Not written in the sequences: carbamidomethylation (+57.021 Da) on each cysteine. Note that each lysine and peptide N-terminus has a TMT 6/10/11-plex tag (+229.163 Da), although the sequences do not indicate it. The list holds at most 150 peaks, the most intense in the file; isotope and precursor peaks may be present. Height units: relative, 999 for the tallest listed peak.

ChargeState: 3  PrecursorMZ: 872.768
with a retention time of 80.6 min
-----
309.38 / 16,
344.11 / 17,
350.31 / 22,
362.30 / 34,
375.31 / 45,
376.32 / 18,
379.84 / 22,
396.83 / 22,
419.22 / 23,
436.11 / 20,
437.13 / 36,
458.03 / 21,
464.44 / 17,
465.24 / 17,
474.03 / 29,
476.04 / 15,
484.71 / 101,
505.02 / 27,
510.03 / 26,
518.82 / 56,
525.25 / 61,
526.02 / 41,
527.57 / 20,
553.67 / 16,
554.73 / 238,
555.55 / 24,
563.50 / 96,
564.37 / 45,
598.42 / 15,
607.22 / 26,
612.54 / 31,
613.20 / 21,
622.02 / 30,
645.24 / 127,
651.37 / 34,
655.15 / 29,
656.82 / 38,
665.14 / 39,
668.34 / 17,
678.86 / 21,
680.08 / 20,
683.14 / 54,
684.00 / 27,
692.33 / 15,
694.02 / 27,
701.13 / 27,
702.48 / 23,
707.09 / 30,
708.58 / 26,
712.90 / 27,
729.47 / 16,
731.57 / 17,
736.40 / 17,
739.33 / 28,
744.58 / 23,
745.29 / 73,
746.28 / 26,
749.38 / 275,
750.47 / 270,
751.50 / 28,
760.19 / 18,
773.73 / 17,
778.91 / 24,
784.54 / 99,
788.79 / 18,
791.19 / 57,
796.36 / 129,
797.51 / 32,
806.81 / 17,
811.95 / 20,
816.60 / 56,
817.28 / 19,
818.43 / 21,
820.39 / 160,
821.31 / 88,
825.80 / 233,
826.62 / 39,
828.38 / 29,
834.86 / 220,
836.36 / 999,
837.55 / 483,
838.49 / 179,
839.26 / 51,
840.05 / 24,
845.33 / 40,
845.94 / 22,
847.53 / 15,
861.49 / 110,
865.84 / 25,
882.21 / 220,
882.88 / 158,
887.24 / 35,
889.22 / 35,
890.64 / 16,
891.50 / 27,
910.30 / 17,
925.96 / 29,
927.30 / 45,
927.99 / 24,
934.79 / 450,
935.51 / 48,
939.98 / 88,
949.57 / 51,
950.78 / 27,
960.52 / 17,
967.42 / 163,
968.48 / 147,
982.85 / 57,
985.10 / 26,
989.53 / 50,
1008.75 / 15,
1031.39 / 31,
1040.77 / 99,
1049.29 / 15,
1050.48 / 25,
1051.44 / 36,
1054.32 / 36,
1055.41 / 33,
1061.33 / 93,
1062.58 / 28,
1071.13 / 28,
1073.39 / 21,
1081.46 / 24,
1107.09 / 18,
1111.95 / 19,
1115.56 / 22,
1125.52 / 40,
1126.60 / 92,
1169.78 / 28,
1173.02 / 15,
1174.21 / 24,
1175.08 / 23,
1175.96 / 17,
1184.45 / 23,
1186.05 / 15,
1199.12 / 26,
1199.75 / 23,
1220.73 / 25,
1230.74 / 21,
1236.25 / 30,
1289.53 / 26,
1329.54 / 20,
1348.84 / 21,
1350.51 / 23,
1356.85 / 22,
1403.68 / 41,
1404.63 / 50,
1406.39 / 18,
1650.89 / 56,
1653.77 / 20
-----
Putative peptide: AAGYDLFSAYDYTISPM[Oxidation]EK
Confidence in the match: 99%
Mods: oxidation on M17 | Chemical formula: C114[13C]8H180N22[15N]2O37S | Calculated monoisotopic mass: 2615.2871 Da | Matched intensity: 41% | Cleavages seen: 9 of 18 | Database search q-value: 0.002 | Protein match: Deoxyuridine 5'-triphosphate nucleotidohydrolase (Dut, Q9CQ43) | Protein positions: 43-61 | Organism: Mus musculus | Stretches of unproven order: A1-L6, S8-A9, P16-K19
Marked peaks:
y4+	749.38
y5+ +S	836.36
y7+ +TI	1050.48
b6+	820.39
b7+ +F	967.42
b9+ +SA	1125.52
b9++	563.50
b10++ +Y	645.24
b11+ +D	1403.68
b13++ +YT	834.86
b15++ +IS	934.79
b14-H2O++	882.21
b9-H2O++ or b9-NH3++	554.73
b6+ 13C	821.31
y5+ 13C	837.55

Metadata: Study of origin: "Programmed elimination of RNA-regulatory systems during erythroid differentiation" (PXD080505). Organisms in this study: Homo sapiens and Mus musculus. Experimental condition: material: sorted blood reticulocytes; method: TMT multiplexed, SPS-MS3 with FAIMS; fraction: BPRP fraction 09. The protease here was trypsin. Fragmentation type: CID. Fragments were measured at unit resolution, so match them within 0.5 m/z.